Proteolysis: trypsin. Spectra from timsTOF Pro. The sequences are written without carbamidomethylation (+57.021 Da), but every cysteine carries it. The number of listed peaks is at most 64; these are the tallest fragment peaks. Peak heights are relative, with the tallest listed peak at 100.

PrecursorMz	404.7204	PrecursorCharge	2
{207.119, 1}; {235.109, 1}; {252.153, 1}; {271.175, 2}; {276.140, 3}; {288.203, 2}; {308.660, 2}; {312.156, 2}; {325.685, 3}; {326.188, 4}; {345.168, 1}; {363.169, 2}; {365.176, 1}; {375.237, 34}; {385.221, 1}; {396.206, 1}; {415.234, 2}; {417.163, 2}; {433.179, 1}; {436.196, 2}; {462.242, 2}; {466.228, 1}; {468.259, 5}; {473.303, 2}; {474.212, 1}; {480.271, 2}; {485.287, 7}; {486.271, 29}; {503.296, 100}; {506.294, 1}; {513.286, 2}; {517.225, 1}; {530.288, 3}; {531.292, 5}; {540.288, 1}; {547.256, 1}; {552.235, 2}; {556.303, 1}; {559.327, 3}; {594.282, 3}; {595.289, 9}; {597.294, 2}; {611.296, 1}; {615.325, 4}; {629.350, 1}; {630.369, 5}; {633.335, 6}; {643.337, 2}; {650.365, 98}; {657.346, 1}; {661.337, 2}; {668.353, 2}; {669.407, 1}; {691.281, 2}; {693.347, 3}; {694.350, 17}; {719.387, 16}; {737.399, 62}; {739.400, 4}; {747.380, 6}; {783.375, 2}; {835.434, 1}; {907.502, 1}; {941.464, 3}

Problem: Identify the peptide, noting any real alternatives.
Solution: ASFQSIR
Assignment confidence: high, 99%
Competing matches: n/a

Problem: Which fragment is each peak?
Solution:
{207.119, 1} [n/a]; {235.109, 1} [int(SF)]; {252.153, 1} [y(4)++]; {271.175, 2} [y(2)-NH3]; {276.140, 3} [n/a]; {288.203, 2} [y(2)]; {308.660, 2} [n/a]; {312.156, 2} [n/a]; {325.685, 3} [y(5)++]; {326.188, 4} [n/a]; {345.168, 1} [n/a]; {363.169, 2} [int(SFQ)]; {365.176, 1} [n/a]; {375.237, 34} [y(3)]; {385.221, 1} [n/a]; {396.206, 1} [precursor-NH3++]; {415.234, 2} [n/a]; {417.163, 2} [n/a]; {433.179, 1} [n/a]; {436.196, 2} [n/a]; {462.242, 2} [n/a]; {466.228, 1} [n/a]; {468.259, 5} [n/a]; {473.303, 2} [n/a]; {474.212, 1} [n/a]; {480.271, 2} [n/a]; {485.287, 7} [y(4)-H2O]; {486.271, 29} [y(4)-NH3]; {503.296, 100} [y(4)]; {506.294, 1} [n/a]; {513.286, 2} [n/a]; {517.225, 1} [n/a]; {530.288, 3} [n/a]; {531.292, 5} [n/a]; {540.288, 1} [n/a]; {547.256, 1} [n/a]; {552.235, 2} [n/a]; {556.303, 1} [n/a]; {559.327, 3} [n/a]; {594.282, 3} [n/a]; {595.289, 9} [n/a]; {597.294, 2} [n/a]; {611.296, 1} [n/a]; {615.325, 4} [n/a]; {629.350, 1} [n/a]; {630.369, 5} [n/a]; {633.335, 6} [y(5)-NH3]; {643.337, 2} [n/a]; {650.365, 98} [y(5)]; {657.346, 1} [n/a]; {661.337, 2} [n/a]; {668.353, 2} [n/a]; {669.407, 1} [n/a]; {691.281, 2} [n/a]; {693.347, 3} [n/a]; {694.350, 17} [n/a]; {719.387, 16} [y(6)-H2O]; {737.399, 62} [y(6)]; {739.400, 4} [n/a]; {747.380, 6} [n/a]; {783.375, 2} [n/a]; {835.434, 1} [n/a]; {907.502, 1} [n/a]; {941.464, 3} [n/a]

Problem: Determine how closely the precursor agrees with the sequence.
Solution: Calculation gives m/z 404.7192, hence an error of +2.9 ppm.

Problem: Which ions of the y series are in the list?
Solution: y2, y3, y4, y5 and y6.

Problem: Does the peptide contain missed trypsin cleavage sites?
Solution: Zero.

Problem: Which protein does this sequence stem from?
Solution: Ras-related protein Rab-1 (AM587_10017679, W2GLB2), residues 97 to 103.